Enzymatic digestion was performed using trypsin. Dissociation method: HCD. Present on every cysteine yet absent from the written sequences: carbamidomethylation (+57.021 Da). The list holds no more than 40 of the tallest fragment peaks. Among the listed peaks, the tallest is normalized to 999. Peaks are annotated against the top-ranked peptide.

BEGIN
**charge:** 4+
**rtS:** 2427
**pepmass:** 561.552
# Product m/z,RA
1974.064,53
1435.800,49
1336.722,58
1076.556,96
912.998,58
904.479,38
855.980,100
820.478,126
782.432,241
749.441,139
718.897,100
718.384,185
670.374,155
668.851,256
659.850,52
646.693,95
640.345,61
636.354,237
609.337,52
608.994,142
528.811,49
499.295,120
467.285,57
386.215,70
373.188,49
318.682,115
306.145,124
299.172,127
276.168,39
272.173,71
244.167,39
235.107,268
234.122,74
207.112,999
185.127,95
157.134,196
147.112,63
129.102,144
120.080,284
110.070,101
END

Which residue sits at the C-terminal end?
R, arginine.

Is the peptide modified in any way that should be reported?
No, none to report.

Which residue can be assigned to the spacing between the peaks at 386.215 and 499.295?
The spacing comes out at 113.080. That corresponds to leucine or isoleucine (L/I), residue mass 113.084.

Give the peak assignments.
a2 = 207.112; Imm-F = 120.080; b2 = 235.107; y13^2 = 668.851; y15^2 = 782.432; y5 = 636.354; int. AI-CO = 157.134; y14^2 = 718.384; y19^3 = 670.374; y17^3 = 608.994; y6 = 749.441; int. AIN = 299.172; y7 = 820.478; b3 = 306.145; y4 = 499.295; y5^2 = 318.682; Imm-H = 110.070; y16^2 = 855.980; y18^3 = 646.693; int. AI = 185.127; y2 = 272.173; y3 = 386.215; y12^2 = 640.345; y13 = 1336.722; y17^2 = 912.998; y8^2 = 467.285; y13-H2O^2 = 659.850; int. FK = 276.168; y17-NH3^2 = 904.479

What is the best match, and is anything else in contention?
SFAINFKVGSSGDIALHINPR
How sure: 99%
Alternative assignments: none in contention

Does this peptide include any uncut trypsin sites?
Yes, 1; the enzyme did not cut after K7.

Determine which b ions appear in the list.
b2 and b3.